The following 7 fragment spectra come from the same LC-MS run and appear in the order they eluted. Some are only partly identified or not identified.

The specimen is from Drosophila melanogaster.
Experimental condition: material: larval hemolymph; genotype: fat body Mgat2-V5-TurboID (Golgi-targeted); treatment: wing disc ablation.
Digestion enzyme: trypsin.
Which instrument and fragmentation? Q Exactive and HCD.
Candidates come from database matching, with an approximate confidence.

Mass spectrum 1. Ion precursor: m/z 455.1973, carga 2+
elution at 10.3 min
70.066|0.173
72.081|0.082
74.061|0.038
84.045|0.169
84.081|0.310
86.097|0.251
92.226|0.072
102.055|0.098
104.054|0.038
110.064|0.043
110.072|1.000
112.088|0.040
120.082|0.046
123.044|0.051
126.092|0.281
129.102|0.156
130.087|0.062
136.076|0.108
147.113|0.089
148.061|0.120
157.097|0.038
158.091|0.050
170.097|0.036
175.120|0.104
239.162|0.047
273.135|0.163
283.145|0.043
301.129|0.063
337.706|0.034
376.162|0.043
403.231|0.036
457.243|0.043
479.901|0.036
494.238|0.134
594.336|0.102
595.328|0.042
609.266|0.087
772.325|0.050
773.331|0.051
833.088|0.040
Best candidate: HYDTSMR (moderate)
Annotated peaks: [(110.072, "immonium H"), (273.135, "a2"), (494.238, "y4"), (136.076, "immonium Y"), (175.120, "y1"), (609.266, "y5"), (301.129, "b2"), (773.331, "y6 iso1"), (772.325, "y6"), (158.091, "y1-NH3"), (376.162, "y3-NH3"), (112.088, "immonium R-NH3"), (104.054, "immonium M"), (74.061, "immonium T")]

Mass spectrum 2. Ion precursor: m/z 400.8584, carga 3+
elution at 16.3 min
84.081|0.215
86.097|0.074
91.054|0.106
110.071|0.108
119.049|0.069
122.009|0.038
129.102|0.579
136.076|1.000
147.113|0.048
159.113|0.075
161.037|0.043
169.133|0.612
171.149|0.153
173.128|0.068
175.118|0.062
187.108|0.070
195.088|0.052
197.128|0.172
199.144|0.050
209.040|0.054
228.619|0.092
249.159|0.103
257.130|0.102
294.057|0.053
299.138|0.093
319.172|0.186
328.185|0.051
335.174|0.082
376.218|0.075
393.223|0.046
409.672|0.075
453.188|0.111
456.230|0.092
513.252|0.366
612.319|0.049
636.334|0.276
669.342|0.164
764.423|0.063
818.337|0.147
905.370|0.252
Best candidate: PVVSC[+45.9877]GVGHGSR (strong)
Annotated peaks: [(169.133, "a2"), (513.252, "y5"), (905.370, "y9"), (319.172, "y3"), (197.128, "b2"), (669.342, "y7"), (171.149, "internal-VV-CO"), (818.337, "y8"), (453.188, "y9 2+"), (110.071, "immonium H"), (257.130, "y5 2+"), (228.619, "y4 2+"), (456.230, "y4"), (335.174, "y7 2+"), (159.113, "internal-VS-CO"), (409.672, "y8 2+"), (187.108, "internal-VS"), (175.118, "y1"), (294.057, "internal-SC[+45.9877]G"), (195.088, "internal-GH"), (199.144, "internal-VV"), (612.319, "y6")]

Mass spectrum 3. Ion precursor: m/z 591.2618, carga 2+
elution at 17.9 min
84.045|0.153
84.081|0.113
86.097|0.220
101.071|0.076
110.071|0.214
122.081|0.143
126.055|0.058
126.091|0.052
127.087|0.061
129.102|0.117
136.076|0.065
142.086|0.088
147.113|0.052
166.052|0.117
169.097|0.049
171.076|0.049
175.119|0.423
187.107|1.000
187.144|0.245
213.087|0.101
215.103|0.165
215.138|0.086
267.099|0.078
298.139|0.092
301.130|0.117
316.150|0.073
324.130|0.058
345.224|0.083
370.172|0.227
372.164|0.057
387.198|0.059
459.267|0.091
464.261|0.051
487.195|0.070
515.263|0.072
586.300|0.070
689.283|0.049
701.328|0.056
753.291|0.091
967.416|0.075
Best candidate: DVTIYHADTM[Oxidation] (very strong)
Annotated peaks: [(187.107, "a2"), (187.144, "internal-TI-CO"), (86.097, "immonium L/I"), (110.071, "immonium H"), (215.103, "b2"), (166.052, "y1"), (301.130, "internal-YH"), (298.139, "b3-H2O"), (753.291, "y6"), (215.138, "internal-TI"), (267.099, "y2"), (967.416, "y8"), (316.150, "b3"), (515.263, "internal-TIYH"), (487.195, "internal-YHAD"), (136.076, "immonium Y"), (324.130, "internal-HAD"), (372.164, "internal-YHA"), (689.283, "y6-CH4SO")]

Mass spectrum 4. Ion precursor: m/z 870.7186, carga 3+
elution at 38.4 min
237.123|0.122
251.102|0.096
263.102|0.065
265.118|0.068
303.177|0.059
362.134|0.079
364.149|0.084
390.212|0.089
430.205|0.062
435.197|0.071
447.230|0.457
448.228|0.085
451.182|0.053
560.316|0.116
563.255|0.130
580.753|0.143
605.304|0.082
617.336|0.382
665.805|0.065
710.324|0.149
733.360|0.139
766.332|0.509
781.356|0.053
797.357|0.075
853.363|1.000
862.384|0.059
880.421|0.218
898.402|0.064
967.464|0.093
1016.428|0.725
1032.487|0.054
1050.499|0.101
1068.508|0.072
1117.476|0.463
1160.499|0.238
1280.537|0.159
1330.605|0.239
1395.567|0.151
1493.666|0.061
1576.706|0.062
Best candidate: VAPAHEQFSTFDYTYSC[+45.9877]GIGSGAR (strong)
Annotated peaks: [(853.363, "y9"), (1016.428, "y10"), (766.332, "y8"), (1117.476, "y11"), (447.230, "y5"), (617.336, "y7"), (1330.605, "b12"), (1280.537, "y12"), (1395.567, "y13"), (710.324, "internal-PAHEQF"), (733.360, "b7"), (563.255, "internal-PAHEQ"), (237.123, "internal-YT-CO"), (560.316, "y6"), (1050.499, "b10-H2O"), (251.102, "internal-YS"), (967.464, "b9"), (390.212, "y4"), (364.149, "internal-TFD"), (605.304, "b6"), (1068.508, "b10"), (435.197, "internal-PAHE"), (265.118, "internal-YT"), (665.805, "b12 2+"), (263.102, "internal-FD"), (1576.706, "b14-H2O"), (430.205, "y5-NH3"), (1493.666, "b13"), (303.177, "y3"), (451.182, "internal-STFD")]

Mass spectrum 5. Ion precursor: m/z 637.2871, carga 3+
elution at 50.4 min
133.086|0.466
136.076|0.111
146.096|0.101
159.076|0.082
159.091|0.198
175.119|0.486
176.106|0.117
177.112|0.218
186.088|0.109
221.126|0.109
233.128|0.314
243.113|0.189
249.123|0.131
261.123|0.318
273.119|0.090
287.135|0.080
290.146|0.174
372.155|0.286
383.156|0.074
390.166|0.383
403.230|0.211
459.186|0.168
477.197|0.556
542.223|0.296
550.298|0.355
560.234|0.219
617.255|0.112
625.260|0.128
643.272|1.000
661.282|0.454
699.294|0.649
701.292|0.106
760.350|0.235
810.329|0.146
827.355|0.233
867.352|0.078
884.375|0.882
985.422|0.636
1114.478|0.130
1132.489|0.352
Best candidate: [+26.0157]-FSESTTVFTGQC[+45.9877]FIDR (weak)
Annotated peaks: [(884.375, "y7"), (699.294, "y5"), (985.422, "y8"), (477.197, "b4"), (175.119, "y1"), (661.282, "b6-H2O"), (390.166, "b3"), (550.298, "y4"), (1132.489, "y9"), (261.123, "b2"), (233.128, "a2"), (372.155, "b3-H2O"), (760.350, "b7-H2O"), (827.355, "y6"), (560.234, "b5-H2O"), (403.230, "y3"), (243.113, "b2-H2O"), (290.146, "y2"), (459.186, "b4-H2O"), (810.329, "y6-NH3"), (249.123, "internal-FT"), (1114.478, "y9-H2O"), (186.088, "internal-GQ"), (221.126, "internal-FT-CO"), (146.096, "a1"), (273.119, "y2-NH3"), (159.076, "internal-TG"), (287.135, "internal-TGQ"), (867.352, "y7-NH3")]

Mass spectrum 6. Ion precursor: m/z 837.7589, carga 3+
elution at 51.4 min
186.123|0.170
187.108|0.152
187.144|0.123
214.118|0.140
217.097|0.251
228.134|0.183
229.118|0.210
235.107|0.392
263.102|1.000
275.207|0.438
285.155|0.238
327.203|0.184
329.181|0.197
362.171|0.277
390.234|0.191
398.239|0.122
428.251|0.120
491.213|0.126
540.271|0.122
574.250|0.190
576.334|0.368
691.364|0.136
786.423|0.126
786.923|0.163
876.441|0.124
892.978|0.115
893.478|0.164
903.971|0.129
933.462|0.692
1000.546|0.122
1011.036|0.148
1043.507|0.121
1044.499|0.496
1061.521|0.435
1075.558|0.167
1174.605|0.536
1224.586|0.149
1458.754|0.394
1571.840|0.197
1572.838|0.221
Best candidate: unidentified

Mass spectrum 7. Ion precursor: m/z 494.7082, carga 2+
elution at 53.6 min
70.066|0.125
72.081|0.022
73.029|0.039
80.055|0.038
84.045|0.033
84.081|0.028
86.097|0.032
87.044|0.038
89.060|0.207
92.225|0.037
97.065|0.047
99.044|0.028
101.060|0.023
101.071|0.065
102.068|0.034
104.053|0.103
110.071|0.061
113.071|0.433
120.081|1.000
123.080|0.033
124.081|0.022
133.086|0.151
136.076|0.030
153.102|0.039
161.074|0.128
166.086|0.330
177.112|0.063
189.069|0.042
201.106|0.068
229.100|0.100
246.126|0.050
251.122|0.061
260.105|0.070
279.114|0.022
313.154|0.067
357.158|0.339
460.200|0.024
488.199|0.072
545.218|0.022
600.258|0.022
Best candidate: GMPMQMFF (weak)
Annotated peaks: [(120.081, "immonium F"), (357.158, "internal-PMQ"), (166.086, "y1"), (161.074, "a2"), (70.066, "immonium P"), (104.053, "immonium M"), (229.100, "internal-MP"), (488.199, "internal-MPMQ"), (260.105, "internal-MQ"), (201.106, "internal-MP-CO"), (313.154, "y2"), (101.071, "immonium Q"), (251.122, "internal-MF-CO"), (189.069, "b2"), (84.045, "immonium Q-NH3"), (279.114, "internal-MF"), (545.218, "b5")]